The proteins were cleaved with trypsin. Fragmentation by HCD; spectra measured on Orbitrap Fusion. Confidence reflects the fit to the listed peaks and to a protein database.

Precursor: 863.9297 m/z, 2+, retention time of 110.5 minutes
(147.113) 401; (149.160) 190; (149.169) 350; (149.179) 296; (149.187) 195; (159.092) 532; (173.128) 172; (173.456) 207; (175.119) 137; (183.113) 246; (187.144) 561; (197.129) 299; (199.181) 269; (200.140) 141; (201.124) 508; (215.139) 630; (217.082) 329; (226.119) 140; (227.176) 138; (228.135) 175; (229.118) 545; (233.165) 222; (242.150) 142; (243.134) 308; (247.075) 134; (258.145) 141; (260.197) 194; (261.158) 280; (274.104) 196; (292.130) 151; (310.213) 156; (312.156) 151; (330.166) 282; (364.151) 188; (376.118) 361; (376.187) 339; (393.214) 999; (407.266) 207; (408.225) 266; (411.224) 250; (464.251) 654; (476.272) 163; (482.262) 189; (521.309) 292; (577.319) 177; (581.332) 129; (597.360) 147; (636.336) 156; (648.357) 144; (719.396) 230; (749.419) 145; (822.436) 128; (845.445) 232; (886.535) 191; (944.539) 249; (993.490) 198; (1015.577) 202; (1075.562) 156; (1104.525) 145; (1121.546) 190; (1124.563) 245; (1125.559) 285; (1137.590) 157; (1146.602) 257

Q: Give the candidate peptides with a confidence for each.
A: LTLDYQEDLDLFNK, firm

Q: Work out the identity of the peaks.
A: b(2) = 215.139, a(2) = 187.144, y(1) = 147.113, int DLF = 376.187, b(2)-H2O = 197.129, y(4) = 521.309, int TLD = 330.166, y(2) = 261.158, y(3) = 408.225, y(8) = 993.490, y(9) = 1121.546, y(5) = 636.336, b(3)-H2O = 310.213, int TLD-H2O = 312.156, y(9)-NH3 = 1104.525, y(6) = 749.419